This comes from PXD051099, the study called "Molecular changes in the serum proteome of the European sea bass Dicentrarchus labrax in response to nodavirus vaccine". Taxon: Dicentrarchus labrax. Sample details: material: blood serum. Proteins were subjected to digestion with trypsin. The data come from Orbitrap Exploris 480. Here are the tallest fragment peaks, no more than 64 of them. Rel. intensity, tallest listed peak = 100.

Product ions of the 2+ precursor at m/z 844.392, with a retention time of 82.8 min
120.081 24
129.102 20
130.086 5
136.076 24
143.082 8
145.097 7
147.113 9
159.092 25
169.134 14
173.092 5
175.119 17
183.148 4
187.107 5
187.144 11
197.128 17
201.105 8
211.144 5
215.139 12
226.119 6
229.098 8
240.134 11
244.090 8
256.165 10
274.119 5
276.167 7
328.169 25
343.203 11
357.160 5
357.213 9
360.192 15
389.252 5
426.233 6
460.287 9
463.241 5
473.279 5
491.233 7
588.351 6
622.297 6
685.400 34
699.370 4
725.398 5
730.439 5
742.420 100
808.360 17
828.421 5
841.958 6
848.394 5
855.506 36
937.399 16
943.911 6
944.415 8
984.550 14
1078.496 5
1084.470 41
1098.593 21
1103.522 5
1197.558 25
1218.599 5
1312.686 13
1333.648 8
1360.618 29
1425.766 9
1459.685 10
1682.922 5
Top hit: MPVYLFEGESWSSR, probability 0.99
PTMs: none
Elemental formula: C77H110N18O23S
Calculated mass: 1686.7712 Da
Matched intensity: 37%
Bond coverage: 8 of 13
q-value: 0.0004
From protein: Alpha-2-macroglobulin (LOC127362165, A0A8P4G730)
Residues: 390-403
Taxon: Dicentrarchus labrax
Peptide ends: one end was not made by the enzyme
Peak labels:
- 120.08: F immonium
- 136.08: Y immonium
- 159.09: W immonium
- 175.12: y1
- 201.11: a2
- 229.10: b2
- 328.17: b3
- 360.19: PVY internal
- 463.24: a4
- 473.28: PVYL internal
- 491.23: b4
- 622.30: y5
- 808.36: y7
- 937.40: y8
- 1084.47: y9
- 1197.56: y10
- 1360.62: y11
- 1459.69: y12